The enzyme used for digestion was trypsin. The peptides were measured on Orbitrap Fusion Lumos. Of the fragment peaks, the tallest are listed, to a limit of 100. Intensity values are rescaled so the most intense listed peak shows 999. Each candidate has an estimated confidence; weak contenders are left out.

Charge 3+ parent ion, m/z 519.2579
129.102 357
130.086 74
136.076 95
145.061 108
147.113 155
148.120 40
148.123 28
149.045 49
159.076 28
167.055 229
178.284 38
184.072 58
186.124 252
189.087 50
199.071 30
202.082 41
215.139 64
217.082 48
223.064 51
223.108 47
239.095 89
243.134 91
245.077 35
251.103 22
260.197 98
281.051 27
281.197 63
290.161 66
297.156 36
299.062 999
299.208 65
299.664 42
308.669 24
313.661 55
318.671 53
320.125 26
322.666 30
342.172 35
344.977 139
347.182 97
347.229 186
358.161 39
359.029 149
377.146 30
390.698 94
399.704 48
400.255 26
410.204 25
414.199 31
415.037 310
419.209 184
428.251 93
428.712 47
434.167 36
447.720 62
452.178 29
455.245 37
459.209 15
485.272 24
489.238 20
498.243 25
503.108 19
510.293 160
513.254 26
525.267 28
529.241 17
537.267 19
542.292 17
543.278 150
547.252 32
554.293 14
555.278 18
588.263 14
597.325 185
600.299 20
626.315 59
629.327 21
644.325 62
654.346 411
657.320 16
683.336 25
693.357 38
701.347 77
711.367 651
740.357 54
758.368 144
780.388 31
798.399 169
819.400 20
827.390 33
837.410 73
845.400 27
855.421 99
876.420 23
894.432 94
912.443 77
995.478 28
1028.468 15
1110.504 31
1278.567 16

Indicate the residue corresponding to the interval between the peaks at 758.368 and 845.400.
Observed 87.032, residue mass 87.032, matched to serine (S).

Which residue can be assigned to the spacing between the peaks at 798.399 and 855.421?
The gap is 57.022, which matches glycine (G), residue mass 57.021.

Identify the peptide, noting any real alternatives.
GKIEDTGGSGGSYSIK
P(correct): 99%

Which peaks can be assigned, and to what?
y7 at 711.37 | y6 at 654.35 | y1-18 at 129.10 | b2 at 186.12 | y3 at 347.23 | y5 at 597.33 | y9-18^2 at 419.21 | y8 at 798.40 | y4 at 510.29 | y1 at 147.11 | b5 at 543.28 | b8 at 758.37 | internal-GS at 145.06 | y9 at 855.42 | y2 at 260.20 | y7-18^2 at 347.18 | imm(Y) at 136.08 | y8-18^2 at 390.70 | y10-18 at 894.43 | b4 at 428.25 | internal-IE at 243.13 | b7 at 701.35 | y10 at 912.44 | y1-17 at 130.09 | y9-18 at 837.41 | y5-18^2 at 290.16 | b3 at 299.21 | internal-IE-28 at 215.14 | b3-18 at 281.20 | b6 at 644.33 | y10-18^2 at 447.72 | b6-18 at 626.32 | internal-GGS-18 at 184.07 | b6-18^2 at 313.66 | b8-18 at 740.36 | y6-18^2 at 318.67 | internal-DT-28 at 189.09 | y8^2 at 399.70 | internal-DT at 217.08 | internal-SY-28 at 223.11 | internal-GGS at 202.08 | internal-IED at 358.16 | y7-18 at 693.36 | internal-ED at 245.08 | b7-18^2 at 342.17 | b9-18 at 827.39 | y12-18 at 1110.50 | y8-18 at 780.39 | b9-18^2 at 414.20 | b6^2 at 322.67 | internal-DT-18 at 199.07 | y11-18 at 995.48 | internal-TG at 159.08 | b5-18 at 525.27 | b9 at 845.40 | a4 at 400.26 | parent-18^3 at 513.25 | y11-18^2 at 498.24 | b7-18 at 683.34 | internal-SY at 251.10 | b14-18 at 1278.57 | internal-IEDT at 459.21 | b12-18 at 1028.47

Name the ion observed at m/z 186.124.
m/z 186.124 = b2; the first 2 residues (GK), charge 1+.

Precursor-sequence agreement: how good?
The error is -0.4 ppm, given a calculated m/z of 519.2581.

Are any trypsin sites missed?
The sequence shows 1: after K2.